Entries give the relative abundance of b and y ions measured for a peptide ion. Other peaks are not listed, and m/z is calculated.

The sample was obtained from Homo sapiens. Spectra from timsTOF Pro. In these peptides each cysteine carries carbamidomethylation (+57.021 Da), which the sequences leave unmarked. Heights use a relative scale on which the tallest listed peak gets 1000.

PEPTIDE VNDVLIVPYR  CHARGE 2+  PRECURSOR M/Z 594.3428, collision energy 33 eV
  214.119 <320> (b2)
  329.146 <394> (b3)
  435.235 <1000> (y3)
  534.303 <260> (y4)
  647.388 <446> (y5)
  760.472 <511> (y6)
  859.540 <260> (y7)
  974.567 <433> (y8)
  1088.610 <212> (y9)

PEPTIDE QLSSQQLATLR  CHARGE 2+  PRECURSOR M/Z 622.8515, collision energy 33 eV
  329.182 <470> (b3)
  389.251 <970> (y3)
  416.214 <737> (b4)
  460.288 <444> (y4)
  544.273 <586> (b5)
  573.372 <1000> (y5)
  701.430 <823> (y6)
  829.489 <662> (y7)
  916.521 <485> (y8)
  1003.553 <591> (y9)

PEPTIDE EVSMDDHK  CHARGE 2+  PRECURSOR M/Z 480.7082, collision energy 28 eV
  284.172 <623> (y2)
  399.199 <641> (y3)
  514.226 <491> (y4)
  645.266 <365> (y5)
  732.298 <1000> (y6)

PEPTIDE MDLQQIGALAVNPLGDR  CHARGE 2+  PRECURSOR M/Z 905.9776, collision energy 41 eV
  247.075 <224> (b2)
  360.159 <423> (b3)
  488.217 <363> (b4)
  557.304 <542> (y5)
  616.276 <512> (b5)
  671.347 <891> (y6)
  729.360 <224> (b6)
  770.416 <413> (y7)
  786.381 <338> (b7)
  841.453 <1000> (y8)
  857.419 <274> (b8)
  954.537 <518> (y9)
  970.503 <333> (b9)
  1025.574 <373> (y10)
  1041.540 <284> (b10)
  1082.595 <582> (y11)
  1140.608 <323> (b11)
  1195.679 <303> (y12)
  1323.738 <353> (y13)

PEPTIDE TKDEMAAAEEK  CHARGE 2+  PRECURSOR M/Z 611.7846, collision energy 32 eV
  230.150 <1000> (b2)
  345.177 <635> (b3)
  547.272 <302> (y5)
  605.260 <390> (b5)
  618.309 <522> (y6)
  676.297 <535> (b6)
  747.334 <585> (b7)
  878.392 <541> (y8)
  947.414 <490> (b9)
  993.419 <723> (y9)

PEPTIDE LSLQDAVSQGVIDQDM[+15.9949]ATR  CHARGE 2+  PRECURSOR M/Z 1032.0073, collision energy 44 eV
  276.167 <379> (y2)
  557.293 <545> (b5)
  628.330 <1000> (b6)
  727.398 <402> (b7)
  737.325 <417> (y6)
  852.352 <348> (y7)
  942.489 <83> (b9)
  1121.526 <470> (y10)

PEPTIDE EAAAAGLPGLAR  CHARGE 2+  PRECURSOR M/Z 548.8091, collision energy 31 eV
  272.124 <361> (b3)
  416.262 <666> (y4)
  471.220 <361> (b6)
  513.314 <732> (y5)
  626.398 <524> (y6)
  681.357 <197> (b8)
  683.420 <658> (y7)
  738.378 <309> (b9)
  754.457 <1000> (y8)
  825.494 <472> (y9)
  896.531 <595> (y10)

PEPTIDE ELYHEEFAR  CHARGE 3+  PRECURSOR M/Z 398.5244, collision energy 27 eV
  246.156 <285> (y2)
  393.224 <205> (y3)
  394.688 <1000> (y6²⁺)
  476.220 <388> (y7²⁺)
  522.267 <240> (y4)
  651.310 <559> (y5)
  788.369 <323> (y6)